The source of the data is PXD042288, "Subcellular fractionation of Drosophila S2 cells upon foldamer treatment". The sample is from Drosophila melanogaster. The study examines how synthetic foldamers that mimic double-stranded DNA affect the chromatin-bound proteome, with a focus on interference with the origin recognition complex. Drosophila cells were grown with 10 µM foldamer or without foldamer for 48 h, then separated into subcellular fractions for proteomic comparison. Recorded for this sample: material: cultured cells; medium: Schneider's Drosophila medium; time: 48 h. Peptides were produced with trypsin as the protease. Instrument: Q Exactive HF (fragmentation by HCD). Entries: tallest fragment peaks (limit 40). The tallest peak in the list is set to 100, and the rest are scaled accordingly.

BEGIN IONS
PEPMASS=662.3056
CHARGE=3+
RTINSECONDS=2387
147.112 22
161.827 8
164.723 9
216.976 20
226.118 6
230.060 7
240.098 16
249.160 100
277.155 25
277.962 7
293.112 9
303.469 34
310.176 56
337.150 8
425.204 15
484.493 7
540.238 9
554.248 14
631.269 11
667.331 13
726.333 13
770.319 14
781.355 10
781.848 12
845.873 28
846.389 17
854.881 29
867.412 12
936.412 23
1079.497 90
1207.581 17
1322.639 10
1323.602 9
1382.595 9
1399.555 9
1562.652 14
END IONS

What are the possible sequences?
LYEQEDKPDEALEDYK (prob. 0.99)

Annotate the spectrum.
a2 = 249.160, y9 = 1079.497, y2 = 310.176, y14 2+ = 854.881, y14-H2O 2+ = 845.873, b2 = 277.155, y15 2+ = 936.412, y1 = 147.112, y10 = 1207.581, y3 = 425.204, y4 = 554.248, y5 = 667.331, y12 2+ = 726.333, y7 = 867.412, y13-NH3 2+ = 781.848, y13-H2O 2+ = 781.355, internal YE = 293.112

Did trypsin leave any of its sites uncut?
The peptide contains none.